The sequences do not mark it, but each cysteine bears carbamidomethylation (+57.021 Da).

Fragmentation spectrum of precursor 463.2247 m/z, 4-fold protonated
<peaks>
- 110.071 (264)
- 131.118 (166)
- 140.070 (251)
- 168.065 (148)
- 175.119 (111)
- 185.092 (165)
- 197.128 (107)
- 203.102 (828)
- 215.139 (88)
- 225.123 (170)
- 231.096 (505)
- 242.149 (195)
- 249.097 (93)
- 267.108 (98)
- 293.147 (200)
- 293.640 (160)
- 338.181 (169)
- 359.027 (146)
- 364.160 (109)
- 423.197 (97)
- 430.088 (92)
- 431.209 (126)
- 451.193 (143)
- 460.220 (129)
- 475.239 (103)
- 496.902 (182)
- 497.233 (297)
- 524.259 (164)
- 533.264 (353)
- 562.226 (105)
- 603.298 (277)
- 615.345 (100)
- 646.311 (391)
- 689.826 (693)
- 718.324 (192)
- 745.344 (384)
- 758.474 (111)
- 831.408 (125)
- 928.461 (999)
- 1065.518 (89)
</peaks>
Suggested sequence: TELQSPEHPLDQHYR
Confidence: 99%
Other candidates: none
Modified residues: none
Chemical formula: C80H120N24O27
Calculated mass: 1848.8755 Da
Precursor error: -3.1 ppm
From protein: Poly [ADP-ribose] polymerase 2 (PARP2, Q9UGN5)
Precursor neutral mass: 1848.870 Da
Stretches of unproven order: T1-E2, L3-Q4, P6-E7
Ions assigned: 110.071 is Imm-H, 175.119 is y1, 185.092 is internal SP, 203.102 is a2, 231.096 is b2, 242.149 is internal LQ, 249.097 is internal EH-H2O, 267.108 is internal EH, 293.640 is y4-NH3 2+, 338.181 is y2, 364.160 is internal PEH, 431.209 is y10 3+, 451.193 is internal SPEH, 460.220 is y11 3+, 475.239 is y3, 524.259 is y8-H2O 2+, 533.264 is y8 2+, 603.298 is y4, 646.311 is y10 2+, 689.826 is y11 2+, 718.324 is y5, 745.344 is y12-NH3 2+, 831.408 is y6, 928.461 is y7, 1065.518 is y8

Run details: Material from Homo sapiens was analysed. Digestion of the proteins employed trypsin. MS/MS fragmentation: HCD.